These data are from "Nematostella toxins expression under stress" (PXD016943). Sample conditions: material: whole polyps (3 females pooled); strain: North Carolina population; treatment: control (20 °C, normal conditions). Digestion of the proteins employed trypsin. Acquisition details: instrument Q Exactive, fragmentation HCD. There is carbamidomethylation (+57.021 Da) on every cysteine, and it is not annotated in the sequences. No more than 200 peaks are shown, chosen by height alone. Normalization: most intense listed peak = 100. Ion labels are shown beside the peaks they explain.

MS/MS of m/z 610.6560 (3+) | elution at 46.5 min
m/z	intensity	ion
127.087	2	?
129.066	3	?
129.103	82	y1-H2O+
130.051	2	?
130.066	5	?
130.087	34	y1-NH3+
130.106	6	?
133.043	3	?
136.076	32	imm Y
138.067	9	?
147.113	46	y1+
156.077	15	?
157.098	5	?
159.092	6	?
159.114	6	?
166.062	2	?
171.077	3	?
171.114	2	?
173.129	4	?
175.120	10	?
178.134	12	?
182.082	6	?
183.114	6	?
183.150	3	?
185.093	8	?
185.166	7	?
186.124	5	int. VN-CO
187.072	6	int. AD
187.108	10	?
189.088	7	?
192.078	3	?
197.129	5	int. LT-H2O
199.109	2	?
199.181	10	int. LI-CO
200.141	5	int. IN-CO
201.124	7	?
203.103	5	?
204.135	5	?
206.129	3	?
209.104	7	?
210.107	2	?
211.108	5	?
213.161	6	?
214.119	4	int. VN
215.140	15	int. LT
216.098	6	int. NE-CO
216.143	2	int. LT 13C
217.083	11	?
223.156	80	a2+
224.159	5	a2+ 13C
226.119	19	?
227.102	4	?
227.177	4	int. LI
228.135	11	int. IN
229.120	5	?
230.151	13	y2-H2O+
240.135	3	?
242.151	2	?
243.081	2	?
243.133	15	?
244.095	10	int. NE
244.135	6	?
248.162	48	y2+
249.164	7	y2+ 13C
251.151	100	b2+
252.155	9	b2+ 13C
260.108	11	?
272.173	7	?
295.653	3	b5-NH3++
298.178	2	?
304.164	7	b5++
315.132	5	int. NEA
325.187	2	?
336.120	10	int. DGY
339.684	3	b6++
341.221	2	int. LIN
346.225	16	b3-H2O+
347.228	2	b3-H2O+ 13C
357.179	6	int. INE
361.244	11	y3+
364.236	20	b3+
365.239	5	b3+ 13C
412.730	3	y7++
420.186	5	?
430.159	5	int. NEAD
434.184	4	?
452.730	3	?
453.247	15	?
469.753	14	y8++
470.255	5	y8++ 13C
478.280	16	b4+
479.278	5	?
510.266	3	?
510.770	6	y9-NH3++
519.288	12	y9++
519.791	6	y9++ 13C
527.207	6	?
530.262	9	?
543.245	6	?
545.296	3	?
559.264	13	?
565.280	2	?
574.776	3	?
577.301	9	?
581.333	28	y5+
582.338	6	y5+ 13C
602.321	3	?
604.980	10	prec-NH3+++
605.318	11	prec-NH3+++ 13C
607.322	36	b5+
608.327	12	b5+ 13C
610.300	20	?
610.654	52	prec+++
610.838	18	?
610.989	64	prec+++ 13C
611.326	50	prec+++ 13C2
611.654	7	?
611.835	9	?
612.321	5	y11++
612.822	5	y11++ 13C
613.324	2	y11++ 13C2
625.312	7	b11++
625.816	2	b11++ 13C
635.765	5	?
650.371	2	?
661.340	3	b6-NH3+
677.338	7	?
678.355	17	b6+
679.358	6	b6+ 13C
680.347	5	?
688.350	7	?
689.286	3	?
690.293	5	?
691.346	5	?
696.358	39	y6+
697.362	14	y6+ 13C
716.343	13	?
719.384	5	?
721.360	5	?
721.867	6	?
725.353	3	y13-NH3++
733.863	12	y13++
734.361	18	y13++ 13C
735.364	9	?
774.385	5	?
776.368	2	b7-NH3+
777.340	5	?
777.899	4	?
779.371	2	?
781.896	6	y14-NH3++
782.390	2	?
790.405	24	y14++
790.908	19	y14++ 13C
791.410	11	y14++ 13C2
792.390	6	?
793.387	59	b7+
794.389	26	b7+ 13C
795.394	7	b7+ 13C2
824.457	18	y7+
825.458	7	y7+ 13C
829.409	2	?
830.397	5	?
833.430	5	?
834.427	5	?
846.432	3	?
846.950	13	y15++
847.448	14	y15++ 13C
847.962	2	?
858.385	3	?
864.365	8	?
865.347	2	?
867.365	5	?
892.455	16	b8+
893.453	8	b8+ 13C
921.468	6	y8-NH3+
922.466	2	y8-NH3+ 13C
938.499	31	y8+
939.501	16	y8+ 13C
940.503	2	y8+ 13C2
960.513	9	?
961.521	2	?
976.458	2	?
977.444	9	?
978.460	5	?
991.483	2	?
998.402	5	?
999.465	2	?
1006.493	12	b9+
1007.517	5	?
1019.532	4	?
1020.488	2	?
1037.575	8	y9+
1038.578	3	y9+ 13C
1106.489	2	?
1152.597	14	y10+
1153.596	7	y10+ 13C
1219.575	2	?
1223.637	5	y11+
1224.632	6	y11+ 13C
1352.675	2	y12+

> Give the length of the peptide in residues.
The peptide is 16 residues long.

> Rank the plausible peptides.
1. HLINEADVNKDGYLTK (0.99)

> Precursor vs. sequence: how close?
The calculated value is m/z 610.6513, and the resulting error is +7.8 ppm.

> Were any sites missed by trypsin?
1, C-terminal to K10.

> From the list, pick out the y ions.
y1, y2, y3, y5, y6, y7, y8, y9, y10, y11, y12, y13, y14 and y15.